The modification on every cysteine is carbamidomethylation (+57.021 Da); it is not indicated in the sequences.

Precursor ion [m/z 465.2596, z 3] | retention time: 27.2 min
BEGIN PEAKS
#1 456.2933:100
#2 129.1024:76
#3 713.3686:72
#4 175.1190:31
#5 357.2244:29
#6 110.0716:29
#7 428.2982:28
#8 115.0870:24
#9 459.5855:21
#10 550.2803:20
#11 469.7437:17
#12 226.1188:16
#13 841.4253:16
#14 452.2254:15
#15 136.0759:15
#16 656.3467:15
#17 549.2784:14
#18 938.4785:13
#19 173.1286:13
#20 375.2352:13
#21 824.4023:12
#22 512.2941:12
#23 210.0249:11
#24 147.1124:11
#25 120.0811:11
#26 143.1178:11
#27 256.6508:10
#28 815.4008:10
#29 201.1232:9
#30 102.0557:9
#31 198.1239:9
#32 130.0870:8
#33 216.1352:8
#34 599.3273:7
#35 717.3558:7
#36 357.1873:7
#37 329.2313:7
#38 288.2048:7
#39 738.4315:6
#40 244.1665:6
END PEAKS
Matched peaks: 175.1190 y1 +R, 288.2048 y2 +L, 375.2352 y3 +S, 512.2941 y4 +H, 256.6508 y4^2, 599.3273 y5 +S, 656.3467 y6 +G, 713.3686 y7 +G, 357.1873 y7^2, 841.4253 y8 +Q, 938.4785 y9 +P, 469.7437 y9^2, 357.2244 b3 +RSI, 456.2933 b4 +V, 738.4315 b7 +PQG, 824.4023 y8-NH3, 329.2313 a3, 428.2982 a4, 459.5855 p-NH3^3, 173.1286 int. SI-CO, 198.1239 int. PQ-CO, 201.1232 int. SI, 226.1188 int. PQ, 110.0716 immonium H
Candidate: RSIVPQGGSHSLR
Est. probability: 0.99
Modifications: none
Intensity explained: 66%
Backbone bonds with an ion: 10 of 12
Measured neutral mass: 1392.757 Da

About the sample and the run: Sample species: Homo sapiens. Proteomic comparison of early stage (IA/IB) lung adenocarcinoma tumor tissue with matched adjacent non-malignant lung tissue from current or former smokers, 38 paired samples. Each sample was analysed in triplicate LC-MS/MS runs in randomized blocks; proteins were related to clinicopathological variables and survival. Recorded for this sample: material: lung tissue; clinical group: lung adenocarcinoma tumor; method: nanoLC-MS/MS, Q Exactive Plus, data-dependent, label-free. Note that fragmentation was by HCD.